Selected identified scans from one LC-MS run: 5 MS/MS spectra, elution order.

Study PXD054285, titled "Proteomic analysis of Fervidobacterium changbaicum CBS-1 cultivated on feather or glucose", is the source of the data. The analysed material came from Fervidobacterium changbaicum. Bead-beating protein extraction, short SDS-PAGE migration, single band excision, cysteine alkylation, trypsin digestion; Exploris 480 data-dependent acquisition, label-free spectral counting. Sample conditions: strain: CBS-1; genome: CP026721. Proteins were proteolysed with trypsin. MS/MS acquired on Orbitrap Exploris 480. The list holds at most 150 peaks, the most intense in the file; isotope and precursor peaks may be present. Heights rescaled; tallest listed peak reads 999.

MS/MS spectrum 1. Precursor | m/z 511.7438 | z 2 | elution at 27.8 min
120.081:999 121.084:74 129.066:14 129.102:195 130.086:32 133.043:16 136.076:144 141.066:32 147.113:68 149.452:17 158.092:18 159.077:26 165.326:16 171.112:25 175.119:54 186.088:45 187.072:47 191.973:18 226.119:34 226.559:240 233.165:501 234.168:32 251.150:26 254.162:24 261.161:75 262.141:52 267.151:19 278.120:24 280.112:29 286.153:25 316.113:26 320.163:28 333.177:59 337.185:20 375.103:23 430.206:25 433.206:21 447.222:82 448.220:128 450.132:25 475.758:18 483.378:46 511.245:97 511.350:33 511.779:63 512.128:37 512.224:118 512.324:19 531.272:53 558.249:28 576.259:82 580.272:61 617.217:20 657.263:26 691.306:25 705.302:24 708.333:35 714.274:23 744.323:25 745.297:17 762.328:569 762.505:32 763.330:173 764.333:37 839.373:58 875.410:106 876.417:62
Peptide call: FLGEENADK
Match confidence: very strong
Fragment annotation:
mz,ion
120.081,immonium F
121.084,immonium F 13C
129.102,y1-H2O
130.086,y1-NH3
147.113,y1
158.092,internal NA-CO
159.077,internal GE-CO
171.112,internal LG
186.088,internal NA
187.072,internal GE
233.165,a2
234.168,a2 13C
261.161,b2
262.141,y2
316.113,internal GEE
333.177,y3
447.222,b4
558.249,b5-H2O
576.259,b5
705.302,y6
744.323,b7-NH3
745.297,y7-NH3
762.328,y7
763.330,y7 13C
764.333,y7 13C2
875.410,y8
876.417,y8 13C

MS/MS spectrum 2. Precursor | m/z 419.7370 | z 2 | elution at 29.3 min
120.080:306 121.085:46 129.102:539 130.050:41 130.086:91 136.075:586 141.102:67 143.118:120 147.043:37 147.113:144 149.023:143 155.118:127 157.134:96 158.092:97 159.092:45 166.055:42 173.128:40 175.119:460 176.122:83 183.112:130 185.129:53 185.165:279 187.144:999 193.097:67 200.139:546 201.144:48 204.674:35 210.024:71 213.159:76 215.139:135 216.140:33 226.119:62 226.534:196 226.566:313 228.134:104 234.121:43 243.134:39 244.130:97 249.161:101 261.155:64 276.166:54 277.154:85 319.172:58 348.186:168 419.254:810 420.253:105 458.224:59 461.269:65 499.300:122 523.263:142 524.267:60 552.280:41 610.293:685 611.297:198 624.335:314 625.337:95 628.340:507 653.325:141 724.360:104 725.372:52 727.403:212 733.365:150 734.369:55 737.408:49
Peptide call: TLYLSNK
Match confidence: very strong
Fragment annotation:
mz,ion
129.102,y1-H2O
130.086,y1-NH3
136.075,immonium Y
147.113,y1
187.144,a2
215.139,b2
244.130,y2-NH3
261.155,y2
348.186,y3
461.269,y4
624.335,y5
625.337,y5 13C
737.408,y6

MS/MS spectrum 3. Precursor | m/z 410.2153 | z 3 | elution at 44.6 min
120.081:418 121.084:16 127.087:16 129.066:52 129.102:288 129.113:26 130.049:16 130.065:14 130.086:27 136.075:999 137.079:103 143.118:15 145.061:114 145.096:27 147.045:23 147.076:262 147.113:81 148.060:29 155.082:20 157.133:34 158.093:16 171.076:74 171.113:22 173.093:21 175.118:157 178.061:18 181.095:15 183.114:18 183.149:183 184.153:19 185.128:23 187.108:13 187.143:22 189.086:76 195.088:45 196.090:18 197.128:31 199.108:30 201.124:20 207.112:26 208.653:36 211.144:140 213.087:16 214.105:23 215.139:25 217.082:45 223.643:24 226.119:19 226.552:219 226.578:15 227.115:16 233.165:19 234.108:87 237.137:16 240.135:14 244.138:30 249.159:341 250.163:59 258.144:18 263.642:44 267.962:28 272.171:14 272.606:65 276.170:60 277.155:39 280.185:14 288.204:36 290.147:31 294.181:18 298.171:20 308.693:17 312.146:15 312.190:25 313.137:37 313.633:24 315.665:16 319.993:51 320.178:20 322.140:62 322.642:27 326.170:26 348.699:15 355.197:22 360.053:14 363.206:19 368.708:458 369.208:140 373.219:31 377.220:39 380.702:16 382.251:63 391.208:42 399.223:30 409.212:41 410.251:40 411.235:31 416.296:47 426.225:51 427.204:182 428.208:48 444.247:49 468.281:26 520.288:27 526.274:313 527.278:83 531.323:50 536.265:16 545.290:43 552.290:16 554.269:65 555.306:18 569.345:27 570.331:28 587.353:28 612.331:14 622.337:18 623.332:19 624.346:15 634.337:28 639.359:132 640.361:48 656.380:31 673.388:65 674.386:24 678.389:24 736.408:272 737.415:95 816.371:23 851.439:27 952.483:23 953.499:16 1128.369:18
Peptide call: YITDPLVHDR
Match confidence: very strong
Fragment annotation:
mz,ion
129.113,immonium R
136.075,immonium Y
137.079,immonium Y 13C
158.093,y1-NH3
175.118,y1
183.149,internal PL-CO
184.153,internal PL-CO 13C
187.143,internal IT-CO
189.086,internal TD-CO
197.128,internal IT-H2O
211.144,internal PL
213.087,internal DP
214.105,y3++
215.139,internal IT
217.082,internal TD
249.159,a2
250.163,a2 13C
263.642,y4++
277.155,b2
290.147,y2
320.178,y5++
326.170,internal DPL
368.708,y6++
369.208,y6++ 13C
426.225,y7++
427.204,y3
428.208,y3 13C
526.274,y4
527.278,y4 13C
622.337,y5-NH3
639.359,y5
640.361,y5 13C
736.408,y6
737.415,y6 13C
851.439,y7
952.483,y8

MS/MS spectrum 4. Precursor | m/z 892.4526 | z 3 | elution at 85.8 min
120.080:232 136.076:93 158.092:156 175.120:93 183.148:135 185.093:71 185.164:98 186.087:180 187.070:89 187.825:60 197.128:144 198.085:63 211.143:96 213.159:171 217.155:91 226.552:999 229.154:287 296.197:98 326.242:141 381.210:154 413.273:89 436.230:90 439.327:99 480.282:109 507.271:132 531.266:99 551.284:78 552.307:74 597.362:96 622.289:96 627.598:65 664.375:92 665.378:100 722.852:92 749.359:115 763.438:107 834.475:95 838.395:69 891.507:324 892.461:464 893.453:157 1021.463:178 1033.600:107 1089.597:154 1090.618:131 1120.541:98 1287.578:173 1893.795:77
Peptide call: VLIIVGGTQINNDM(ox)AVENGVDAGFGR
Match confidence: strong
Fragment annotation:
mz,ion
120.080,immonium F
158.092,y1-NH3
175.120,y1
185.164,a2
213.159,b2
326.242,b3
436.230,y4
439.327,b4
507.271,y5
622.289,y6
1021.463,y10
1120.541,y11

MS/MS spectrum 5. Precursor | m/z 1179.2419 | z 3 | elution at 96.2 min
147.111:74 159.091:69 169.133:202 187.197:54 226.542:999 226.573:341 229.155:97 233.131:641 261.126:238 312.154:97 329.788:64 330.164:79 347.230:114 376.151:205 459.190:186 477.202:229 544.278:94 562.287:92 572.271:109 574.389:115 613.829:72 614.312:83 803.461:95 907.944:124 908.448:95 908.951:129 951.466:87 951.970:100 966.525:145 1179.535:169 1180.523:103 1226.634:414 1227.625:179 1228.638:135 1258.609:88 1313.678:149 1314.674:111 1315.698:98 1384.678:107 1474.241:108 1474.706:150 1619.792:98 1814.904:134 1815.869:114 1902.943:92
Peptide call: M(ox)IDTLFNGLAVEQWSPVSM(ox)ASPYYNDKVTVK
Match confidence: strong
Fragment annotation:
mz,ion
147.111,y1
159.091,immonium W
229.155,y2-NH3
233.131,a2
261.126,b2
312.154,b3-CH4SO
330.164,internal IDT
347.230,y3
376.151,b3
459.190,b4-H2O
477.202,b4
572.271,b5-H2O
574.389,y5
613.829,y10++
803.461,y7
907.944,y16++
908.448,y16++ 13C
908.951,y16++ 13C2
951.466,y17++
951.970,y17++ 13C
966.525,y8
1226.634,y10
1313.678,y11
1314.674,y11 13C
1814.904,y16